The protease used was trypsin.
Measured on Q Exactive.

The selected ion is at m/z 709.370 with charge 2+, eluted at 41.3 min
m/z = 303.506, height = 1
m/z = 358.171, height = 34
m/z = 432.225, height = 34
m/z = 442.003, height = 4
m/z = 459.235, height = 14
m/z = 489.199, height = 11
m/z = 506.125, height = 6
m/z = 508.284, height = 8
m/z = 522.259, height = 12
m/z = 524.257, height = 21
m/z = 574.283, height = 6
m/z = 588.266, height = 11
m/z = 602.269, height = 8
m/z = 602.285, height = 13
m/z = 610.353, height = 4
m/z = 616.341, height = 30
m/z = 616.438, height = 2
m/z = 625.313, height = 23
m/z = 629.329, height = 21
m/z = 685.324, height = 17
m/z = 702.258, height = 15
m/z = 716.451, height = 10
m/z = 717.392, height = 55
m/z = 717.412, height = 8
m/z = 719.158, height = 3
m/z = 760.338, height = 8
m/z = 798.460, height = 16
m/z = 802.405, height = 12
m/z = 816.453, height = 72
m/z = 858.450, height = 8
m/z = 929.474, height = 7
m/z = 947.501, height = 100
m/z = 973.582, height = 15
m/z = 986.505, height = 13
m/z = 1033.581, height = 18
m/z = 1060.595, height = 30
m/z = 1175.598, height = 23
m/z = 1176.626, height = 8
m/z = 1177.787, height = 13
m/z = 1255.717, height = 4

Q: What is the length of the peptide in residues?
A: Peptide length = 12 residues.

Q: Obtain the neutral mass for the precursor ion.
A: Multiplying (m/z − 1.00728) by 2 gives a neutral mass of 1416.725 Da.

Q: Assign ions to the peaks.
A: 947.501 [y8], 816.453 [y7], 717.392 [y6], 432.225 [y3], 616.341 [y5], 1060.595 [y9], 1175.598 [y10], 798.460 [y7-H2O], 602.285 [b5], 986.505 [b9], 802.405 [b7], 489.199 [int. EDLM], 929.474 [y8-H2O]

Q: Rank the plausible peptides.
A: {"LEDLMVTALEQR": "near certain"}

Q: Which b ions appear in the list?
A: b5, b7 and b9.